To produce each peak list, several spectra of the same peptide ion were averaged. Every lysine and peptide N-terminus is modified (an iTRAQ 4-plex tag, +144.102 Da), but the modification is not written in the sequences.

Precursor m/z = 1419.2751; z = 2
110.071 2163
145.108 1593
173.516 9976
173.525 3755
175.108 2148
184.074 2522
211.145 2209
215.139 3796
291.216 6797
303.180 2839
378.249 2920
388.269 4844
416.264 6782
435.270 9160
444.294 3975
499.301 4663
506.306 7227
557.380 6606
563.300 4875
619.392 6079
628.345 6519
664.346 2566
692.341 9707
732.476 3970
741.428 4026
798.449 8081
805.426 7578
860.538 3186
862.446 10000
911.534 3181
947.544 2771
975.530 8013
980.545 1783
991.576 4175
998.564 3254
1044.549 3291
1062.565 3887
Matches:
1) GTLM(+15.99)ELGISPIVTSGMVMQLLAGSK (99%)
Modifications: oxidation on M4
Molecular formula: C118[13C]6H217N29[15N]2O37S3
Calculated mass: 2836.5356 Da
Assignments: 145.108 tag ion, 211.145 int. PI, 215.139 int. TL, 291.216 y1, 303.180 b2, 378.249 y2, 388.269 a3, 416.264 b3, 435.270 y3, 499.301 b4-CH4SO, 506.306 y4, 563.300 b4, 619.392 y5, 628.345 b5-CH4SO, 664.346 a5, 692.341 b5, 732.476 y6, 741.428 b6-CH4SO, 798.449 b7-CH4SO, 805.426 b6, 860.538 y7, 862.446 b7, 911.534 b8-CH4SO, 947.544 a8, 975.530 b8, 991.576 y8, 998.564 b9-CH4SO, 1044.549 b9-H2O, 1062.565 b9

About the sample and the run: Organism(s): Plasmodium falciparum. The data were collected using HCD fragmentation.